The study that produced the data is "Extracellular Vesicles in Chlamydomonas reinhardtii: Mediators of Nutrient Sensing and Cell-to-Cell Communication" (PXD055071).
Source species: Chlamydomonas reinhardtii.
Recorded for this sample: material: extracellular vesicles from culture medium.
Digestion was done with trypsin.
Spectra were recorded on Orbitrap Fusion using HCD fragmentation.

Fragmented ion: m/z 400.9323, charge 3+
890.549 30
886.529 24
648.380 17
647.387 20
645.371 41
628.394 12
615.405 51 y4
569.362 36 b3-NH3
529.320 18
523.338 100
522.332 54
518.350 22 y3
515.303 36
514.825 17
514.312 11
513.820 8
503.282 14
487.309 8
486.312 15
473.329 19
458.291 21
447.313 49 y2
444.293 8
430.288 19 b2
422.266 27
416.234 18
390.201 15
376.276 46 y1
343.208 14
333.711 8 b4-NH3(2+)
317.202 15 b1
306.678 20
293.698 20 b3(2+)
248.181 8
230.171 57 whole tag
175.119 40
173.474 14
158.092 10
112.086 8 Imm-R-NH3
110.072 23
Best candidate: [+229.1629]-SIRPAAK[+229.1629], 0.99
PTMs: a TMT 6/10/11-plex tag on the N-terminus and a TMT 6/10/11-plex tag on K7; Precursor mass error: -0.4 ppm; Backbone bonds with an ion: 6 of 6; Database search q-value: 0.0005; Order not fixed by the main ion series: none